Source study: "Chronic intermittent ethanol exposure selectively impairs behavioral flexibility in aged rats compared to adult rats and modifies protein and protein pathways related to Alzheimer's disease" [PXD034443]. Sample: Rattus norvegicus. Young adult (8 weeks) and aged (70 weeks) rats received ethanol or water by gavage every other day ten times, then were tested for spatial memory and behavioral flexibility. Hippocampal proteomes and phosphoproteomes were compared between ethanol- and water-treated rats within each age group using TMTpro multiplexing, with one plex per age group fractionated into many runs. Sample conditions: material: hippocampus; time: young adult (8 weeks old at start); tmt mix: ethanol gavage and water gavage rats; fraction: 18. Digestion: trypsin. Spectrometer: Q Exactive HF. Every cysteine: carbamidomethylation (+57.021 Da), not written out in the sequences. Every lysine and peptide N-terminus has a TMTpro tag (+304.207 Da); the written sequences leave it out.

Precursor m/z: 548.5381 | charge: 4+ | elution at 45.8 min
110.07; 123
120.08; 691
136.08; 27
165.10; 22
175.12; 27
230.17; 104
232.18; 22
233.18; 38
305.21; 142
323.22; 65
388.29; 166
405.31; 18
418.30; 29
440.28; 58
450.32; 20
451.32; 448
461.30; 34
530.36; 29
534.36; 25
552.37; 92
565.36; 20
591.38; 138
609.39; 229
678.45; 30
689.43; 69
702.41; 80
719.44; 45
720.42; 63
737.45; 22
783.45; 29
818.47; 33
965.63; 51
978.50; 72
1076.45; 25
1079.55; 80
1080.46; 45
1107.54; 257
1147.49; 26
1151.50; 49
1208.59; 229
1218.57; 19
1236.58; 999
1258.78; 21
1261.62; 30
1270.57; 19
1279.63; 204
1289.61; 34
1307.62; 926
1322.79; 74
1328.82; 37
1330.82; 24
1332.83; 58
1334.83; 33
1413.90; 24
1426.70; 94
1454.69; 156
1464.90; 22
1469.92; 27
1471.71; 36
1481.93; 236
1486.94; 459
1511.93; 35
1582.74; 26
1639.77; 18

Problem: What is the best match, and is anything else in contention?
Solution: RLDECEEAFQGTK
Confidence in the match: very high
Other contenders: -

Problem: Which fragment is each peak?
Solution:
451.32: y1 +K
552.37: y2 +T
609.39: y3 +G
737.45: y4 +Q
689.43: b3 +RLD
818.47: b4 +E
978.50: b5 +C
1107.54: b6 +E
1236.58: b7 +E
1307.62: b8 +A
1454.69: b9 +F
1582.74: b10 +Q
1639.77: b11 +G
534.36: y2-H2O
591.38: y3-H2O
719.44: y4-H2O
720.42: y4-NH3
1218.57: b7-H2O
1289.61: b8-H2O
1079.55: a6
1208.59: a7
1279.63: a8
1426.70: a9
120.08: F immonium
305.21: cleaved tag